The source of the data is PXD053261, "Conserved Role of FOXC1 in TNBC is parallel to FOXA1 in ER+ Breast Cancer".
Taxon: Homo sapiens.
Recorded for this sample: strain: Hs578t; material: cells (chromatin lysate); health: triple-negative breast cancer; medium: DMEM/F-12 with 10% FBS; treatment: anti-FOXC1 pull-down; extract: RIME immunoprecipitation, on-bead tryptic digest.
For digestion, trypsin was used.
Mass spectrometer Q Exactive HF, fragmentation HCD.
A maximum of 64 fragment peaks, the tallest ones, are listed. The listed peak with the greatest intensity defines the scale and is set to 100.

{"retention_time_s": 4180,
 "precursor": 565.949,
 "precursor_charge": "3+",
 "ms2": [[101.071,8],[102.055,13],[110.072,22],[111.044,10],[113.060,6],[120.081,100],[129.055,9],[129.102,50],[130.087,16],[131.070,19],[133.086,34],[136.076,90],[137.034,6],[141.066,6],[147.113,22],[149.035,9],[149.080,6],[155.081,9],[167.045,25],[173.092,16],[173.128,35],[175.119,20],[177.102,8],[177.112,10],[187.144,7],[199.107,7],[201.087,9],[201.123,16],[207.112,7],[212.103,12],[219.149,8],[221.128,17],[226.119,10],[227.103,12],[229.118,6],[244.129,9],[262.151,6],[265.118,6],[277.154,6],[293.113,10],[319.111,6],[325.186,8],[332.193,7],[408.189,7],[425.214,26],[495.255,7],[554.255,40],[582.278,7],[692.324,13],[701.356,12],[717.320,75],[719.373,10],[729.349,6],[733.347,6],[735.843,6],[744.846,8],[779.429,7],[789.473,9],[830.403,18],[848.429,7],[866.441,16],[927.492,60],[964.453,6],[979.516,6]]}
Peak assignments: 102.055 is E immonium, 120.081 is F immonium, 136.076 is Y immonium, 149.080 is b3-H2O(2+), 175.119 is y1, 226.119 is b2-H2O, 227.103 is b2-NH3, 244.129 is b2, 262.151 is y2, 265.118 is internal-YE-CO, 277.154 is internal-LY, 293.113 is internal-YE, 408.189 is y3-NH3, 425.214 is y3, 554.255 is y4, 701.356 is b7-H2O, 717.320 is y5, 719.373 is b7, 830.403 is y6, 848.429 is b8-H2O, 866.441 is b8, 979.516 is b9
Best candidate: KDAFLGSFLYEYSR - very strong
Modifications: none
Chemical formula: C80H114N18O23
Calculated monoisotopic mass: 1694.8304 Da
Matched intensity: 47%
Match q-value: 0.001
Protein match: Albumin (ALB, P02769)
Protein positions: 346-359
Protein's organism: Bos taurus
Cleavage: one end was not made by the enzyme
Residues the ladder does not order: K1-D2, A3-S7